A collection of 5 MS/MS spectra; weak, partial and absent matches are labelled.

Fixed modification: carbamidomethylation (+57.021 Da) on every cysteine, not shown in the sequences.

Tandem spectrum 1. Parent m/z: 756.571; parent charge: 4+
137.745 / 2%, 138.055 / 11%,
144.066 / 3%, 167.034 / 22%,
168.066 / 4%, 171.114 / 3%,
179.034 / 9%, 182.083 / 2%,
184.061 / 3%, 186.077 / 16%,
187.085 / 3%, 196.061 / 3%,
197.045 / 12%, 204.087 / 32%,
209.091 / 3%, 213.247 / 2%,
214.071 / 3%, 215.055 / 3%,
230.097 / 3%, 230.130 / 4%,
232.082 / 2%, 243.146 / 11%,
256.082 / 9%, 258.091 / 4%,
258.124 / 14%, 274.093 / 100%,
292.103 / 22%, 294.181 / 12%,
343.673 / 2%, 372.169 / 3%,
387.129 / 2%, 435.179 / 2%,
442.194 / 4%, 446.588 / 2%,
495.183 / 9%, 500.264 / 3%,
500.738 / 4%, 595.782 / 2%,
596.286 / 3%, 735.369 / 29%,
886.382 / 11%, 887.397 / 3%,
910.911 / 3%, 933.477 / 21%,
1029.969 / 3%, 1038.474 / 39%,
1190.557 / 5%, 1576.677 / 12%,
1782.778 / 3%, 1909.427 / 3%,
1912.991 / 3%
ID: AWNKPCEPCPTPGTADFK + O-linked sugar of composition HexNAc1Hex1NeuAc2 (+947.323 Da) (site open)
Confidence in the match: fairly high, 90%
Fragment annotation:
- NeuAc-H2O, 274.093
- Y0²⁺, 1038.474
- HexNAc, 204.087
- y7, 735.369
- NeuAc, 292.103
- y9, 933.477
- HexNAc-H2O, 186.077
- b2, 258.124
- y2, 294.181
- y14, 1576.677
- NK internal, 243.146
- b7, 886.382
- HexNAc fragment, 138.055
- y11, 1190.557
- HexNAc-2H2O, 168.066
- PC internal, 258.091
- a2, 230.130
- PGTAD internal, 442.194
- b3, 372.169
- HexNAc fragment, 144.066
- b16, 1782.778
- y11²⁺+i, 596.286
- PC-CO internal, 230.097
- b4, 500.264
- y11²⁺, 595.782

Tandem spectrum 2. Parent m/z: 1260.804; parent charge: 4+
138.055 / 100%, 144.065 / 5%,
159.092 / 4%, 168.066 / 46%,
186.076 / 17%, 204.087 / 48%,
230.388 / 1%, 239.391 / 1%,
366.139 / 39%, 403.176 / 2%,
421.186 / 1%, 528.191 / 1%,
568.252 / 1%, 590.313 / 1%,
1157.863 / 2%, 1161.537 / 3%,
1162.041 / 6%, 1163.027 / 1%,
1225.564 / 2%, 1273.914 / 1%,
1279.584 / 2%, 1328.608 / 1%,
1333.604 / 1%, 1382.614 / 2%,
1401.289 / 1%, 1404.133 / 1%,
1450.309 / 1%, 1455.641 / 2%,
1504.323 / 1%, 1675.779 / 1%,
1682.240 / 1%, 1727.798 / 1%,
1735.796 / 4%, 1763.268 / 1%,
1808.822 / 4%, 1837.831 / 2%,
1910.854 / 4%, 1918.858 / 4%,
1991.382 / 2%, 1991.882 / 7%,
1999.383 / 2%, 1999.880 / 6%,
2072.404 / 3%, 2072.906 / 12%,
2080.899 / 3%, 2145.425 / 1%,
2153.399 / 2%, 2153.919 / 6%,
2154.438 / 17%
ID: no confident match

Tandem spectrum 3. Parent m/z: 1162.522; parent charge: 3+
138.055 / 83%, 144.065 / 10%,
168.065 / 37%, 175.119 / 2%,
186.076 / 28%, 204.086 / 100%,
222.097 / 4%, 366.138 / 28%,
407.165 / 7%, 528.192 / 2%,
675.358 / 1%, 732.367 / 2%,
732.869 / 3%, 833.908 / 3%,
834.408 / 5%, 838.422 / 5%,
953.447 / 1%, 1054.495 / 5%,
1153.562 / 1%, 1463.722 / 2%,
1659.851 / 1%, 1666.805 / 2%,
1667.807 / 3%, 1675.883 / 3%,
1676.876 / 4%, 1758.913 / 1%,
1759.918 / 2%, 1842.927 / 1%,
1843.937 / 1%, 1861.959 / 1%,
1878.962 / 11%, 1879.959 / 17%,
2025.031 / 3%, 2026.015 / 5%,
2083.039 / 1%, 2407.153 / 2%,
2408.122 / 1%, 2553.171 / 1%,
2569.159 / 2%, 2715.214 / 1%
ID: VLPVN(+1809.67)VTDYCQLVR
Confidence in the match: fairly high, 90%
Fragment annotation:
- HexNAc, 204.086
- HexNAc fragment, 138.055
- HexNAc-2H2O, 168.065
- HexHexNAc, 366.138
- HexNAc-H2O, 186.076
- Y1+i, 1879.959
- Y1, 1878.962
- HexNAc fragment, 144.065
- y8, 1054.495
- y6, 838.422
- Y0+i, 1676.876
- Y0, 1675.883
- y12²⁺+i, 732.869
- y12²⁺, 732.367
- Hex2HexNAc, 528.192
- y1, 175.119
- y12, 1463.722
- y9, 1153.562
- y7, 953.447
- y5, 675.358

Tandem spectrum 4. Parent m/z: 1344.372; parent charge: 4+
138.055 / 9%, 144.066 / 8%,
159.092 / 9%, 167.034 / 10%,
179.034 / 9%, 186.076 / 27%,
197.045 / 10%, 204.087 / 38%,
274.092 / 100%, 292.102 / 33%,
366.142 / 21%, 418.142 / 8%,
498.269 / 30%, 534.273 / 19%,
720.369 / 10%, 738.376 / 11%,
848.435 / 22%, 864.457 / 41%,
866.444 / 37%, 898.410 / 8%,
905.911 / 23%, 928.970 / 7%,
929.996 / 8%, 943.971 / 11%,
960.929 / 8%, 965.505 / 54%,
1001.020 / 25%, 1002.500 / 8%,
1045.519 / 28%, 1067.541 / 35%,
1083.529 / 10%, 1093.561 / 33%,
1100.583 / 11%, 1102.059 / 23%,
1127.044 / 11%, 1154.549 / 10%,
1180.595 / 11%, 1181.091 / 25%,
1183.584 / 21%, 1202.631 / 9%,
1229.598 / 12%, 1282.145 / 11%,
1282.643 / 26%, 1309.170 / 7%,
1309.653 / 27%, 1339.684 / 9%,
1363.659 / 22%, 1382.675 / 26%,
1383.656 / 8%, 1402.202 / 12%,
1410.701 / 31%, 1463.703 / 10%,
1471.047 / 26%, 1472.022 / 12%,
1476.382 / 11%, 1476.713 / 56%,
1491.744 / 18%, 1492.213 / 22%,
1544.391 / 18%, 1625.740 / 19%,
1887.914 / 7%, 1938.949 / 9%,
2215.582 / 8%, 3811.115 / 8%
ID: not identified

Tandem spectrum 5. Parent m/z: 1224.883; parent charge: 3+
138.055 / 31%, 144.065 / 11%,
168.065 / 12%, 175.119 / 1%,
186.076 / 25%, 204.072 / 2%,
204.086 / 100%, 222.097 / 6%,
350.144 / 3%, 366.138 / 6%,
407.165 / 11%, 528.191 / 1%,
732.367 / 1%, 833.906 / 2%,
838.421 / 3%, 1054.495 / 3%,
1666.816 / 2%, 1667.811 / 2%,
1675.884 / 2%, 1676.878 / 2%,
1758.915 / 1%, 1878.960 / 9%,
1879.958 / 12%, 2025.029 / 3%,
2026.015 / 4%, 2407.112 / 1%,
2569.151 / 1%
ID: VLPVNVTDYCQLVR with an N-glycan of about 1997 Da, composition not settled
Confidence in the match: fairly high, 90%
Fragment annotation:
- HexNAc, 204.086
- HexNAc fragment, 138.055
- HexNAc-H2O, 186.076
- HexNAc-2H2O, 168.065
- Y1+i, 1879.958
- HexNAc fragment, 144.065
- Y1, 1878.960
- HexHexNAc, 366.138
- y6, 838.421
- y8, 1054.495
- Y1+Fuc, 2025.029
- Y0+i, 1676.878
- Y0, 1675.884
- y12²⁺, 732.367
- Hex2HexNAc, 528.191
- y1, 175.119

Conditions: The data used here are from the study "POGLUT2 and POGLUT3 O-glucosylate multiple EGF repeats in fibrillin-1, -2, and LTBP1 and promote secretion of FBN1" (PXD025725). The specimen is from Homo sapiens. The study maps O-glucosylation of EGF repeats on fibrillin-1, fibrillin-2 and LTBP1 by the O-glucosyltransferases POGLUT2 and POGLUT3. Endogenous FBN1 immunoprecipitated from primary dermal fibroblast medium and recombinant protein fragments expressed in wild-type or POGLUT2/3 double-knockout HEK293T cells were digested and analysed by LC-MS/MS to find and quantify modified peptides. Proteins were subjected to digestion with trypsin. Fragmentation: HCD; instrument: Q Exactive.